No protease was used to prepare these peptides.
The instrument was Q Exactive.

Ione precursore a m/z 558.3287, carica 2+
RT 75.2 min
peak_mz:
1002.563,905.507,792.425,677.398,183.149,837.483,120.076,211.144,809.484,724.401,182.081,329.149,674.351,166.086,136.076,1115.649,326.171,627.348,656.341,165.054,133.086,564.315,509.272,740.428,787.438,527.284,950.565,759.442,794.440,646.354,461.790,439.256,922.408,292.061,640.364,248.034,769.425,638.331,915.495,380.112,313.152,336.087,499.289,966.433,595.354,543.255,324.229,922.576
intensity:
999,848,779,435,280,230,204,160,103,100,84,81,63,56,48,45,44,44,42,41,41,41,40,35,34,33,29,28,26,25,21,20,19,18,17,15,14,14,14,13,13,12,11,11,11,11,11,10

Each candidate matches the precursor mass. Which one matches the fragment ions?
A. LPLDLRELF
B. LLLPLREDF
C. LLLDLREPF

Chosen: A (LPLDLRELF). b and y ions matched: 11 for A, 3 for B and 3 for C.

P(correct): 0.99
Ion assignments: 166.086 is y1 | 183.149 is a2 | 211.144 is b2 | 324.229 is b3 | 326.171 is PLD internal | 439.256 is b4 | 564.315 is y4 | 595.354 is PLDLR internal | 677.398 is y5 | 724.401 is PLDLRE internal | 792.425 is y6 | 809.484 is a7 | 837.483 is b7 | 905.507 is y7 | 922.576 is a8 | 950.565 is b8 | 1002.563 is y8 | 1115.649 is p